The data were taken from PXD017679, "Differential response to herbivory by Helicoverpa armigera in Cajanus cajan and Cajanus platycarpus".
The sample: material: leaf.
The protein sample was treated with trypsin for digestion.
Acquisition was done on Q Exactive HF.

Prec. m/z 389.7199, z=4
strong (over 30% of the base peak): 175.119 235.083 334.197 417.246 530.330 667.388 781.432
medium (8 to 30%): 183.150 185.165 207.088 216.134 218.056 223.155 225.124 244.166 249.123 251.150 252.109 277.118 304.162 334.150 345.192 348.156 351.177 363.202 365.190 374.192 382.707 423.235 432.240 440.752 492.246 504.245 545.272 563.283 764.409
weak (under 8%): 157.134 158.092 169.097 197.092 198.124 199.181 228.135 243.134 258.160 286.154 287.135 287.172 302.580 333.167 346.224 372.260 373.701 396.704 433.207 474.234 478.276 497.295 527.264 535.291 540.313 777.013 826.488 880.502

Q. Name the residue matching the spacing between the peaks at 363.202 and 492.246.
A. The distance between the peaks is 129.044, which fits the residue mass of glutamate (E), 129.043.

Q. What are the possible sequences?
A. {"SKFEALVNHLIER": "confident"}

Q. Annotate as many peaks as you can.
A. y4+ at 530.330, y3+ at 417.246, y1+ at 175.119, y5+ at 667.388, y5++ at 334.197, y6+ at 781.432, internal NH at 252.109, y7++ at 440.752, y7-NH3++ at 432.240, y6-NH3++ at 382.707, b5+ at 563.283, internal FE at 277.118, y2+ at 304.162, b5-H2O+ at 545.272, internal FEA at 348.156, b2+ at 216.134, internal HL at 251.150, b3-H2O+ at 345.192, internal IE-H2O at 225.124, y6-NH3+ at 764.409, internal VNH at 351.177, internal FE-CO at 249.123, internal HL-CO at 223.155, b3+ at 363.202, b4+ at 492.246, b4-H2O+ at 474.234, y1-NH3+ at 158.092, y7+ at 880.502, y2-NH3+ at 287.135, internal IE at 243.134, y2-H2O+ at 286.154, y8++ at 497.295, a5+ at 535.291, b2-H2O+ at 198.124, internal NHLI at 478.276

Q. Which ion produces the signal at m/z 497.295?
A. At m/z 497.295: y8++, corresponding to the last 8 residues (LVNHLIER), charge 2+.

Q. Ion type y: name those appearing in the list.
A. y1, y2, y3, y4, y5, y6, y7 and y8.

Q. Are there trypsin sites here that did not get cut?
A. 1, namely after K2.

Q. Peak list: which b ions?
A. b2, b3, b4 and b5.